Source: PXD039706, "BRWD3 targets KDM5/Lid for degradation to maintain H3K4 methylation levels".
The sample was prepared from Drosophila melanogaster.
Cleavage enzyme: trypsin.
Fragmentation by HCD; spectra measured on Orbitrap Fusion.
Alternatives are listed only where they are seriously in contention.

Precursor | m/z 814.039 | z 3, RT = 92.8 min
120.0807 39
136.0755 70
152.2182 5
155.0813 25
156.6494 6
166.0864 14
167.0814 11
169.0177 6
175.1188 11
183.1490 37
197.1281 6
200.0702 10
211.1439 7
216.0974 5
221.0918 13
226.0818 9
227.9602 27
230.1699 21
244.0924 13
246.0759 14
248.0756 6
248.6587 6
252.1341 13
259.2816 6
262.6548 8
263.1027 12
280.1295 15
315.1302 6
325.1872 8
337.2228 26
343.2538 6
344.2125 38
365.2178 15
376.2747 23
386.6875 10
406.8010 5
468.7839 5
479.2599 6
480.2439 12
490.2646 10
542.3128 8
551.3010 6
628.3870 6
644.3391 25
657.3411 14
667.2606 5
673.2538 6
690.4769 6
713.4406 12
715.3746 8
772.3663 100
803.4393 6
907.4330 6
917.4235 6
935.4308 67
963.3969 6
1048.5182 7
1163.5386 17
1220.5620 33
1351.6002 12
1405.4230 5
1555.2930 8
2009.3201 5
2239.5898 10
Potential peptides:
1. (+229.16)-NPTDDYLDGMMNEAPGPINF, 0.99
Modifications: a TMT 6/10/11-plex tag on the N-terminus
Chemical formula: C103[13C]4H159N24[15N]O36S2
Calculated mass: 2439.0926 Da
Explained intensity: 69%
Cleavages seen: 14 of 19
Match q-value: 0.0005
Observed mass: 2439.095 Da
Specificity: one end was not made by the enzyme
Stretches of unproven order: P2-T3, M11-E13, P15-G16, P17-I18
Ion assignments: 772.3663 is b5, 136.0755 is imm. Y, 935.4308 is b6, 120.0807 is imm. F, 344.2125 is b1, 183.1490 is internal PI-CO, 1220.5620 is b9, 155.0813 is internal PG, 644.3391 is y6, 230.1699 is intact tag, 1163.5386 is b8, 365.2178 is internal PGPI, 280.1295 is y2, 166.0864 is y1, 657.3411 is b4, 244.0924 is internal NE, 252.1341 is internal PGP, 263.1027 is y2-NH3, 1351.6002 is b10, 490.2646 is y4, 226.0818 is internal NE-H2O, 542.3128 is b3, 325.1872 is internal PIN, 715.3746 is y7, 211.1439 is internal PI, 1048.5182 is b7, 917.4235 is b6-H2O, 907.4330 is a6, 315.1302 is internal NEA, 479.2599 is internal PGPIN, 216.0974 is internal NE-CO